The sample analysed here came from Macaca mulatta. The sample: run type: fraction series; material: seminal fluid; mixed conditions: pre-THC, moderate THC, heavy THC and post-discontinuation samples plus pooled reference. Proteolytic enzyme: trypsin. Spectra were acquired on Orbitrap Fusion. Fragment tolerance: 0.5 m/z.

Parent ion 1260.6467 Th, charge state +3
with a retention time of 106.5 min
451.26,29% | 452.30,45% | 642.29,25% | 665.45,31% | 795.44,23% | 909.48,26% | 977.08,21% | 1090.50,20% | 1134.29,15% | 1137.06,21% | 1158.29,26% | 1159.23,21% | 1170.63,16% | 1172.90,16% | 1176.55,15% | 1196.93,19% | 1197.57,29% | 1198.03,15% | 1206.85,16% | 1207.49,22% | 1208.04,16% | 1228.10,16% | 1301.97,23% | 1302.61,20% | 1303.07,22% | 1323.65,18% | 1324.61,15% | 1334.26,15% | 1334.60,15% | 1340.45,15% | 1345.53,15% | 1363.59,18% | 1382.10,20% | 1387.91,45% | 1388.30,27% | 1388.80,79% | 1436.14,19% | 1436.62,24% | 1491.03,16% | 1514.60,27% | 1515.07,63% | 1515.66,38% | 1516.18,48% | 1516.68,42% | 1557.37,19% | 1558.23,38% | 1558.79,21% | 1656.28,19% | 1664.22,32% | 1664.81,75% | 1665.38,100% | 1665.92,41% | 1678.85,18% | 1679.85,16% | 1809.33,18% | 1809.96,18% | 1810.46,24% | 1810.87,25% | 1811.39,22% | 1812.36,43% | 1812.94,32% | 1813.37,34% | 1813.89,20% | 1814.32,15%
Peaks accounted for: 451.26 is y1 | 665.45 is y3 | 1812.94 is y11 | 1172.90 is y15++ | 1301.97 is y17++ | 1387.91 is y19++ | 1436.14 is y20++ | 1664.81 is y24++ | 452.30 is b1 | 795.44 is b4 | 909.48 is b5 | 1678.85 is b12 | 1558.23 is b22++ | 1228.10 is y16-H2O++ | 1679.85 is b12 isotope
Proposed sequence: [+304.2071]-FPVFNPATEEELC[+57.0215]Q[+0.9840]VEEGDK[+304.2071]ADVDK[+304.2071]
Assignment confidence: 75%
Observed mass: 3778.918 Da